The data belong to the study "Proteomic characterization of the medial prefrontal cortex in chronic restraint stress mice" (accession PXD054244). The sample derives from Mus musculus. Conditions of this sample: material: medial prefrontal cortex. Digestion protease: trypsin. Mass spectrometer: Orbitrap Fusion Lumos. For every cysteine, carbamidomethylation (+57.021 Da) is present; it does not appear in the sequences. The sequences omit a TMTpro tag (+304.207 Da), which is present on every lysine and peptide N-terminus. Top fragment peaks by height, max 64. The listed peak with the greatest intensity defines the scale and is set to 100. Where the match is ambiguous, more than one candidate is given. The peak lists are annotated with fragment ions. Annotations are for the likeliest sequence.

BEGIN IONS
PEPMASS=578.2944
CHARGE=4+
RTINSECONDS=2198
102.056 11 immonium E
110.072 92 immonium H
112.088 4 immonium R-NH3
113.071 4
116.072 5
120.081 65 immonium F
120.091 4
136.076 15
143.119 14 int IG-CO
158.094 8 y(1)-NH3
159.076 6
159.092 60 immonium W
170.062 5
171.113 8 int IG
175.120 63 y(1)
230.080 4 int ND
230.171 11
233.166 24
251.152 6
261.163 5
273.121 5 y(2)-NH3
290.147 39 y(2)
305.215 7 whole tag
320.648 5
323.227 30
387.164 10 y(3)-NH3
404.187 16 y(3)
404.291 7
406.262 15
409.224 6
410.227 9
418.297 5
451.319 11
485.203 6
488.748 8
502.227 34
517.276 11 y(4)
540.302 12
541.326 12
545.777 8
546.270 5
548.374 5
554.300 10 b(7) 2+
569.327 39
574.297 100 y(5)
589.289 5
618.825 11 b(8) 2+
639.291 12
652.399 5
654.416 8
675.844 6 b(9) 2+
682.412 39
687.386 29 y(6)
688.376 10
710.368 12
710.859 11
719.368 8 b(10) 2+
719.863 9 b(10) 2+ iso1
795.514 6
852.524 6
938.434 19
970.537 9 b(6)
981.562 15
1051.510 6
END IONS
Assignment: FINSFGHENSWIGLNDR - 90%
PTMs: only the fixed ones
Precursor mass error: -1.2 ppm
Cleavages seen: 11 of 16
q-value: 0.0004
Protein match: Neurocan core protein (Ncan, P55066)
Position in protein: 1086-1102
Probable co-eluting peptide: TYIIGELHPDDR/3 at m/z 578.31, with y(4) 502.23, b(2) 569.33, y(5) 639.29, b(3) 682.41, b(5) 852.52, y(8) 938.43, b(6) 981.56